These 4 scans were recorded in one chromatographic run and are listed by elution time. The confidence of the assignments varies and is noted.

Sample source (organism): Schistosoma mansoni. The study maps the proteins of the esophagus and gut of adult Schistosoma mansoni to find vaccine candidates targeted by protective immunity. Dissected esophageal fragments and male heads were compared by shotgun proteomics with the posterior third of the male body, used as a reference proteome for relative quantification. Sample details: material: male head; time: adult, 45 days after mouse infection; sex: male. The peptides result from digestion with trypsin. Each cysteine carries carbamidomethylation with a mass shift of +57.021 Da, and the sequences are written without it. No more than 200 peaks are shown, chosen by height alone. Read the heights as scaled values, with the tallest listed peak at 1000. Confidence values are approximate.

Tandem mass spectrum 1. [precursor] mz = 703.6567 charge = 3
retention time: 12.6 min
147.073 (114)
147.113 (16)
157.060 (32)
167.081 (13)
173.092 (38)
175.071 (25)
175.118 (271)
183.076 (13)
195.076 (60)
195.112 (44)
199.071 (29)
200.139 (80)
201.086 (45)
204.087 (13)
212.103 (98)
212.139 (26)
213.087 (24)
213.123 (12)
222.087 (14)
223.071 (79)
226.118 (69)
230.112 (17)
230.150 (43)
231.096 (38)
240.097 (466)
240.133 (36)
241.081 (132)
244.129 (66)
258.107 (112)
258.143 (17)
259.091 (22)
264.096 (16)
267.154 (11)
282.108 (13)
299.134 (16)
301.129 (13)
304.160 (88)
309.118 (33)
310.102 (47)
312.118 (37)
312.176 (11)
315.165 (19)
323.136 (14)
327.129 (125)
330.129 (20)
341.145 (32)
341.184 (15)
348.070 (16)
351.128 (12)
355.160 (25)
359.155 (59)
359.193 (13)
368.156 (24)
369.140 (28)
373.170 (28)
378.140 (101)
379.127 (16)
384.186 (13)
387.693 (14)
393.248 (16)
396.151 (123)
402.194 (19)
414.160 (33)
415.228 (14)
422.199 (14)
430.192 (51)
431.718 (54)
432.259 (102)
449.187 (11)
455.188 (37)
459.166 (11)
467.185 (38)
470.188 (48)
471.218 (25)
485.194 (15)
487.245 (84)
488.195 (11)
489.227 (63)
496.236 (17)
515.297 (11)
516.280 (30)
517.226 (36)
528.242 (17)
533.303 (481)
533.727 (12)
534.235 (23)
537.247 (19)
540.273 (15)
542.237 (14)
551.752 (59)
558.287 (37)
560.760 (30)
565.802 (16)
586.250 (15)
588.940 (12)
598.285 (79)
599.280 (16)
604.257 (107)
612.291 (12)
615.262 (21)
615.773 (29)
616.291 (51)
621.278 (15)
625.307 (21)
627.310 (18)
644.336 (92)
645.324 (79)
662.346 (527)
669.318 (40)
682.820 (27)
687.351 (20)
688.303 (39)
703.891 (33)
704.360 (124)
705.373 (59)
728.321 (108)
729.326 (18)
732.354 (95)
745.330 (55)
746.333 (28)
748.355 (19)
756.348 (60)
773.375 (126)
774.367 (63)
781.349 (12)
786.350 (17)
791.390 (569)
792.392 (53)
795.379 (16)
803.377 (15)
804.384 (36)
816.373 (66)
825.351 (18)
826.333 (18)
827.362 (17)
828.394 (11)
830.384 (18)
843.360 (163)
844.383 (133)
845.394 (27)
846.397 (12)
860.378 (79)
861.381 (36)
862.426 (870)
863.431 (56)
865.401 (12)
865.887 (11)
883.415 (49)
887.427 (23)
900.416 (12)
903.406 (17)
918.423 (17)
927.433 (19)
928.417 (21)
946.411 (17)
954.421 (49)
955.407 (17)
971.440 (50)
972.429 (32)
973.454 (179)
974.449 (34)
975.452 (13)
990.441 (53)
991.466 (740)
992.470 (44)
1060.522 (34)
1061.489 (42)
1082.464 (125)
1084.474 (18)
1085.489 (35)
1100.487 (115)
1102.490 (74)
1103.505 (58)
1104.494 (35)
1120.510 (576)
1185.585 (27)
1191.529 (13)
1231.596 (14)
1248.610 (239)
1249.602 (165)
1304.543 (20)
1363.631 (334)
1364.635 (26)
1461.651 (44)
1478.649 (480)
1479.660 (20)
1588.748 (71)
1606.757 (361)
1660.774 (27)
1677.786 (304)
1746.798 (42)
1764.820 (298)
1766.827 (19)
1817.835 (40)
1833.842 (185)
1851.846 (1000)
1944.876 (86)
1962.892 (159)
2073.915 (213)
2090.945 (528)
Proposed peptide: no reliable match
Precursor neutral mass: 2107.948 Da

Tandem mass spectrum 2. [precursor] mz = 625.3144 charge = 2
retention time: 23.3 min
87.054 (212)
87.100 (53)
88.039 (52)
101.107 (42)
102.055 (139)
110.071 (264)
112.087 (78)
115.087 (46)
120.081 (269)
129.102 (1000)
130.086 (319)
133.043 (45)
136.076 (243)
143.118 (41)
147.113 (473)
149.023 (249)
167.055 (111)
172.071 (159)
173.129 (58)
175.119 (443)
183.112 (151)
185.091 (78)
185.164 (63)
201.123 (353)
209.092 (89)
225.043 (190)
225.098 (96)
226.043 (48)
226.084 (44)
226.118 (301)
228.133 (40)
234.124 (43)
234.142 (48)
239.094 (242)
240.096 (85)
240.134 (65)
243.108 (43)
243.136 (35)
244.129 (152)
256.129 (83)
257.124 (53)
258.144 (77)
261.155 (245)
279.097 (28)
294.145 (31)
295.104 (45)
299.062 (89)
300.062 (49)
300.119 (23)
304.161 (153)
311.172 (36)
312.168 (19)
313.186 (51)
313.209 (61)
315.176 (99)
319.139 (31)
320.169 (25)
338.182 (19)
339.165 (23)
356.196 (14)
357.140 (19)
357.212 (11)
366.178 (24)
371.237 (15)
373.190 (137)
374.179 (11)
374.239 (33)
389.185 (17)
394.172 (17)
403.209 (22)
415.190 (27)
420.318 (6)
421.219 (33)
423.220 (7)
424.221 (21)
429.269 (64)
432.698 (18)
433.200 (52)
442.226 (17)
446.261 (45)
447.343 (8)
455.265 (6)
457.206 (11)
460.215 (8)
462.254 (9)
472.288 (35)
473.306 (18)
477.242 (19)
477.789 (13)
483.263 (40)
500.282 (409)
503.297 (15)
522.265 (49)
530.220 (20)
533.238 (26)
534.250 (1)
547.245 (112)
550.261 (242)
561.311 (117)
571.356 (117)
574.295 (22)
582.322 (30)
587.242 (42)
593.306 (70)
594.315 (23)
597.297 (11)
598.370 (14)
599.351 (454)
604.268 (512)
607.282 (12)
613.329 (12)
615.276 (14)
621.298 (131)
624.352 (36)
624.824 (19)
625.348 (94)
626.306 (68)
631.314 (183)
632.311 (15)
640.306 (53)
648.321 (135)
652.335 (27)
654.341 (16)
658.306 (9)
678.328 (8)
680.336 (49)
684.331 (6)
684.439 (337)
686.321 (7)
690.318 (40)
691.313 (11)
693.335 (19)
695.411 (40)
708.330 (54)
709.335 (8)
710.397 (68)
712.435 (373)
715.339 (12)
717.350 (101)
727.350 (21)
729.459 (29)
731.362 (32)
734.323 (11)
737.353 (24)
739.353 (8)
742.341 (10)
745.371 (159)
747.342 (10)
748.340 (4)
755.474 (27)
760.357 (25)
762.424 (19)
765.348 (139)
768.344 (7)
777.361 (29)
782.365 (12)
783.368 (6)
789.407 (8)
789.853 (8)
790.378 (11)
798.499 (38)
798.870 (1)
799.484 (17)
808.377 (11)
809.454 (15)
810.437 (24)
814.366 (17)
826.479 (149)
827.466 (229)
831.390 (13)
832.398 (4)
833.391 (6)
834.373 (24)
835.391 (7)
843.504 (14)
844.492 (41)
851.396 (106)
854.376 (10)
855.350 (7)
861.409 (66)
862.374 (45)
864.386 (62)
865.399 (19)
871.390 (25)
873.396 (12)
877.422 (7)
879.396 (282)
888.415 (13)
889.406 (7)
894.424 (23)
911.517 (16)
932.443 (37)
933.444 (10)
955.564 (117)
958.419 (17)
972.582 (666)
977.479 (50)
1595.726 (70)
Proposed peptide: no peptide assigned
Precursor neutral mass: 1248.614 Da

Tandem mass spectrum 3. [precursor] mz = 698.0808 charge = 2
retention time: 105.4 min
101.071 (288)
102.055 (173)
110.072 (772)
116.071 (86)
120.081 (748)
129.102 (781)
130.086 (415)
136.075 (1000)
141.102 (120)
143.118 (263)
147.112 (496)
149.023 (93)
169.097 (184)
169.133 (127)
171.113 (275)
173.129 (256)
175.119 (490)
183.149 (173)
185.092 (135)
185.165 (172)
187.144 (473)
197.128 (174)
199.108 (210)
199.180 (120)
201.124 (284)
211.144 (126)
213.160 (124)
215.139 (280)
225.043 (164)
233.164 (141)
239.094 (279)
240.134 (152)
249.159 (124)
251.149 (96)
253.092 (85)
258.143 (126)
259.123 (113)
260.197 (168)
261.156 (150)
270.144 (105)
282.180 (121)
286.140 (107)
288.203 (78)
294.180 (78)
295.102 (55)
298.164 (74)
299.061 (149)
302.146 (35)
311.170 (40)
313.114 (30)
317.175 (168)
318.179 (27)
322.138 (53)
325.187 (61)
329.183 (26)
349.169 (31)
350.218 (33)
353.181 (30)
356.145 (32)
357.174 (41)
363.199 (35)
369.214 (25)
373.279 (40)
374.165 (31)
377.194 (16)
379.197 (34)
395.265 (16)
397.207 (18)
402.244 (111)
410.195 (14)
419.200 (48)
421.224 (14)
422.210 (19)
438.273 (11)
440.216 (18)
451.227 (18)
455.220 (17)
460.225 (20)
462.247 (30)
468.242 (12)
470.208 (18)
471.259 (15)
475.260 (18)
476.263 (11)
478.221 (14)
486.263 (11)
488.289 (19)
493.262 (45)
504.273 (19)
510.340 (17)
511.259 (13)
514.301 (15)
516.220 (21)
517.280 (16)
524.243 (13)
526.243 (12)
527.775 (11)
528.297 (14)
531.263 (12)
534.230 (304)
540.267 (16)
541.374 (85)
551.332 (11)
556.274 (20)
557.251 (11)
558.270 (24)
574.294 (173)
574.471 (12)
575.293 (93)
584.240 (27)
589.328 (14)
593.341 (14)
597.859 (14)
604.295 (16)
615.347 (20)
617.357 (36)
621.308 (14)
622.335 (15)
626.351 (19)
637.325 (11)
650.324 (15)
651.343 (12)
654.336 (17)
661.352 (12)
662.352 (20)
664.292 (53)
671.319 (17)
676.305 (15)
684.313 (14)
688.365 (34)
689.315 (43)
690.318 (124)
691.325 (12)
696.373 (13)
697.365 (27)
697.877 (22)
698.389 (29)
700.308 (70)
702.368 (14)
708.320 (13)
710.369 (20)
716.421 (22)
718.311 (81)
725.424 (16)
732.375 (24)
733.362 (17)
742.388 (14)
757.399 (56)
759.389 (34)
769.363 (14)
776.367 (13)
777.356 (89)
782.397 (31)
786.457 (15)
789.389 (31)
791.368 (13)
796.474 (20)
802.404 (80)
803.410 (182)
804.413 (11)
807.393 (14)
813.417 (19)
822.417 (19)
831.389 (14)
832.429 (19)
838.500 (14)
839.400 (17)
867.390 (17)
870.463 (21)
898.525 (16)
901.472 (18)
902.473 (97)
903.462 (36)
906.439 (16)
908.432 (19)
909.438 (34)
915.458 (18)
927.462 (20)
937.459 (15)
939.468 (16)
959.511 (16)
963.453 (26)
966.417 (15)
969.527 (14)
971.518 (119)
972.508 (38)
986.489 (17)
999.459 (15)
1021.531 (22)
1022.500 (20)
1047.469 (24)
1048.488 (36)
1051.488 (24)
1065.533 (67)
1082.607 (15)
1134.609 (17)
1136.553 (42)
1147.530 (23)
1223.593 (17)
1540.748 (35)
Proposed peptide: no peptide assigned
Precursor neutral mass: 1394.147 Da
Some peaks fit a peptide that may have been co-isolated: GISAYVLDGDNIR (2+, m/z 696.86): b2 at 171.113; y1 at 175.119; b3 at 258.143; y2 at 288.203; b4 at 329.183; y3 at 402.244; y5 at 574.294; y7 at 802.404; y8 at 901.472

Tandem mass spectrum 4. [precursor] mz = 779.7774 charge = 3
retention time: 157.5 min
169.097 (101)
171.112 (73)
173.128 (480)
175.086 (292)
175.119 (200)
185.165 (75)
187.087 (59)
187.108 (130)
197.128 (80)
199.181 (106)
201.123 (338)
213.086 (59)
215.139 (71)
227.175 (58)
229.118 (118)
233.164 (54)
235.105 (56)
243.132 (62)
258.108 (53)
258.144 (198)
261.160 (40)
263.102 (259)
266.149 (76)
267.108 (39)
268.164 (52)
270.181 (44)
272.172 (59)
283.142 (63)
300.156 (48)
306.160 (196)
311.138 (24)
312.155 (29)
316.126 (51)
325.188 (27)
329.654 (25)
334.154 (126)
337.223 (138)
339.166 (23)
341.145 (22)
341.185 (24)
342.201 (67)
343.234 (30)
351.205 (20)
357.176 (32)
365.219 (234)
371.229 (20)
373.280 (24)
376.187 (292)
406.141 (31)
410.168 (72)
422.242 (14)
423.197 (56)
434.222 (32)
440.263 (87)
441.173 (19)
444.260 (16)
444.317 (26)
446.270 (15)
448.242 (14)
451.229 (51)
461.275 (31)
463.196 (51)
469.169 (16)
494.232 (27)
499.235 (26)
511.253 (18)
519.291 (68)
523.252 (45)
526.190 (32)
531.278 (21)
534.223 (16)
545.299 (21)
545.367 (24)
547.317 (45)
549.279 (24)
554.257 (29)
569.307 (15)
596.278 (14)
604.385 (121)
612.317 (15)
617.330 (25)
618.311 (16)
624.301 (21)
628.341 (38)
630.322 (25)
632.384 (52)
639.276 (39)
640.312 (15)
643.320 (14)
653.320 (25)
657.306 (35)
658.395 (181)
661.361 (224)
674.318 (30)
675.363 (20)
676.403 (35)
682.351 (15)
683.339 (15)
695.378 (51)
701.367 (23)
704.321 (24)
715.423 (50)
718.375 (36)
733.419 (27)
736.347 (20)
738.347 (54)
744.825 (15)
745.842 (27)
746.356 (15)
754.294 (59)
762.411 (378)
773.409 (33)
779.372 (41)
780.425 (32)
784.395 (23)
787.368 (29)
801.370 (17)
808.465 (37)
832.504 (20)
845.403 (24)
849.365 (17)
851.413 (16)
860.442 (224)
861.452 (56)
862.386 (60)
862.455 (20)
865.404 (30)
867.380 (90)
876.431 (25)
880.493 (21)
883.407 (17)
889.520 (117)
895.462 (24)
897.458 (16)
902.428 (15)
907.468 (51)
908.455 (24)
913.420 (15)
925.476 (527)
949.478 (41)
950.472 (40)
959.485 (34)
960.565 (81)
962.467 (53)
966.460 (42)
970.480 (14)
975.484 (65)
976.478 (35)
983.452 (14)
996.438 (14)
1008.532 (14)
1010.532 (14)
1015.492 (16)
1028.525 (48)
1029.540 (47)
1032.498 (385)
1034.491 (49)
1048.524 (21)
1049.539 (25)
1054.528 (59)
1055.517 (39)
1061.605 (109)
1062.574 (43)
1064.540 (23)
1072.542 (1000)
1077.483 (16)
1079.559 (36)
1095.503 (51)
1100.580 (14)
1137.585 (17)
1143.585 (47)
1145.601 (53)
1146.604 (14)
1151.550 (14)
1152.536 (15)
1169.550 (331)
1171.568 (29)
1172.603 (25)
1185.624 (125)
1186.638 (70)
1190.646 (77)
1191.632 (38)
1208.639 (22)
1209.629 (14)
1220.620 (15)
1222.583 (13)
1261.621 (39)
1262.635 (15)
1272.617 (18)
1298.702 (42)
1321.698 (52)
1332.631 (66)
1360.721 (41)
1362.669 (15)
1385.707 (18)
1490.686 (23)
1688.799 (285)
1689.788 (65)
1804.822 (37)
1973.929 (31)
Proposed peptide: no confident match
Precursor neutral mass: 2336.310 Da